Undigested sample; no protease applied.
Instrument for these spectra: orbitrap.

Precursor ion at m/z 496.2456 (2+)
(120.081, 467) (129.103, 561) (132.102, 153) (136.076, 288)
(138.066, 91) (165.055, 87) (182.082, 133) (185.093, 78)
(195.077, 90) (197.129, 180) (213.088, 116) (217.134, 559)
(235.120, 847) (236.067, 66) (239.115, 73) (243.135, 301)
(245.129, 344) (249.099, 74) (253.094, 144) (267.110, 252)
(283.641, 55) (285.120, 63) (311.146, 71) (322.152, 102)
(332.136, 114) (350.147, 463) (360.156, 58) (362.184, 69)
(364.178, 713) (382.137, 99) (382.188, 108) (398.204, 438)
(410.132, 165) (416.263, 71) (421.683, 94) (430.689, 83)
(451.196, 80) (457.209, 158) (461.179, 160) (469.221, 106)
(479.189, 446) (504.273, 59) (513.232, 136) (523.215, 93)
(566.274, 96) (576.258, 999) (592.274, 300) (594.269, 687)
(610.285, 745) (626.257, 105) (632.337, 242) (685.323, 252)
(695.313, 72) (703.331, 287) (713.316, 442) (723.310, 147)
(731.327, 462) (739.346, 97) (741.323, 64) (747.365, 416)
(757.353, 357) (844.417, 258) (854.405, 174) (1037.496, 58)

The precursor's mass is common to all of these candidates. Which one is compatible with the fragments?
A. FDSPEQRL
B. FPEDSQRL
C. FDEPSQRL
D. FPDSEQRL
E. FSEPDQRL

Final answer: D, FPDSEQRL.

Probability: 0.99
Assigned peaks:
| m/z | ion |
|---|---|
| 132.102 | y1 +L |
| 416.263 | y3 +QR |
| 632.337 | y5 +SE |
| 747.365 | y6 +D |
| 844.417 | y7 +P |
| 245.129 | b2 +FP |
| 360.156 | b3 +D |
| 217.134 | a2 |
| 120.081 | Imm-F |